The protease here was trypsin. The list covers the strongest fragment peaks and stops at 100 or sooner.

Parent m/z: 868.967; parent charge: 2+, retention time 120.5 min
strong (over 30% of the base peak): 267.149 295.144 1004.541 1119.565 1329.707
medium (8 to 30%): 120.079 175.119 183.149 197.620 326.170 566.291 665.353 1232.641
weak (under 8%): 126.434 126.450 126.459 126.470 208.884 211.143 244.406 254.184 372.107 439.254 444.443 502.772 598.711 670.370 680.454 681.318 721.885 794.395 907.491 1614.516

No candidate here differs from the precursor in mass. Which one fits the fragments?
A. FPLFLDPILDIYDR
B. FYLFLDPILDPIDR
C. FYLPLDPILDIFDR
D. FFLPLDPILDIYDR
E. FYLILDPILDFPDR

Candidate D: FFLPLDPILDIYDR. The number of matched b and y ions is 9 for A, 1 for B, 1 for C, 12 for D and 1 for E.

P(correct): 0.99
Interpreted peaks: 120.079 is immonium F, 175.119 is y(1), 183.149 is LP-CO internal, 211.143 is LP internal, 267.149 is a(2), 295.144 is b(2), 326.170 is PLD internal, 439.254 is LPLD internal, 502.772 is y(8)^2, 566.291 is y(4), 665.353 is y(11)^2, 681.318 is y(5), 794.395 is y(6), 907.491 is y(7), 1004.541 is y(8), 1119.565 is y(9), 1232.641 is y(10), 1329.707 is y(11)